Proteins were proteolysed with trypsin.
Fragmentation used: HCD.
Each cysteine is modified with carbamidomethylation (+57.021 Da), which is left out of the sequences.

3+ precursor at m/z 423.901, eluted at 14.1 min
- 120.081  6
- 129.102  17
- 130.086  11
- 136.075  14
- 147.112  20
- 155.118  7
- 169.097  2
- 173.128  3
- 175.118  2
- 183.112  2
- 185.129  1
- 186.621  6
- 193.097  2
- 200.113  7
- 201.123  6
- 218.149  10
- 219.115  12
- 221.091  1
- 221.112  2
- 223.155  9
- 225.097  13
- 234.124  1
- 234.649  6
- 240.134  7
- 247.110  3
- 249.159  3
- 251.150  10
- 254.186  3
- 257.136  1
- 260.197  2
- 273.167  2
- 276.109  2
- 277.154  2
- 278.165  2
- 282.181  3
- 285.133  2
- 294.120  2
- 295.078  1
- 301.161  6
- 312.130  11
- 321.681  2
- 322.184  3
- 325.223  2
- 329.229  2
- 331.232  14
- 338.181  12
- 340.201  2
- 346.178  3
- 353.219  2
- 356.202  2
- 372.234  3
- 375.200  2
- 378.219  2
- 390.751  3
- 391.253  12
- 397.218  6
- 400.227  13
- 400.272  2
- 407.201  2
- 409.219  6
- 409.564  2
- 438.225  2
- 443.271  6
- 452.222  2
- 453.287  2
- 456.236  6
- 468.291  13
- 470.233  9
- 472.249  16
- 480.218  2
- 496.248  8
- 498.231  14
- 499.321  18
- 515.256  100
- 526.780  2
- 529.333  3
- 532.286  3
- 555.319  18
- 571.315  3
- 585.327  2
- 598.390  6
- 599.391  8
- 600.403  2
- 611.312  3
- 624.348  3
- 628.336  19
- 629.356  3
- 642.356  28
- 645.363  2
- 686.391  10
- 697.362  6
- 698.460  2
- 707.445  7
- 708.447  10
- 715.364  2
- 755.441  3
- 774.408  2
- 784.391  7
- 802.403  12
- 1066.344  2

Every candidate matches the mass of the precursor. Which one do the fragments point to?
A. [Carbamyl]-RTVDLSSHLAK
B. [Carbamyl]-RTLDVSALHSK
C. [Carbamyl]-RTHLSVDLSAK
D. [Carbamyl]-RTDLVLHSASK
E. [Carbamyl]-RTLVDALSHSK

The answer is A. Count the b and y ions that match: 20 for A, 9 for B, 6 for C, 6 for D and 7 for E.

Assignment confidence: 0.99
Interpreted peaks: y1-H2O at 129.102, y1-NH3 at 130.086, y1 at 147.112, internal-LA at 185.129, b1 at 200.113, y2-NH3 at 201.123, y2 at 218.149, internal-HL-CO at 223.155, internal-SH at 225.097, y4++ at 234.649, internal-HL at 251.150, a2 at 273.167, y5++ at 278.165, internal-SSH-H2O at 294.120, b2 at 301.161, internal-SSH at 312.130, y6++ at 321.681, internal-HLA at 322.184, y3 at 331.232, internal-SHL at 338.181, a3 at 372.234, y7++ at 378.219, b3 at 400.227, internal-SHLA at 409.219, y4 at 468.291, b8++ at 470.233, b4-NH3 at 498.231, b4 at 515.256, b9++ at 526.780, y5 at 555.319, b5-NH3 at 611.312, y6-H2O at 624.348, b5 at 628.336, y6 at 642.356, b6-H2O at 697.362, b6 at 715.364, y7 at 755.441, a7 at 774.408, b7-H2O at 784.391, b7 at 802.403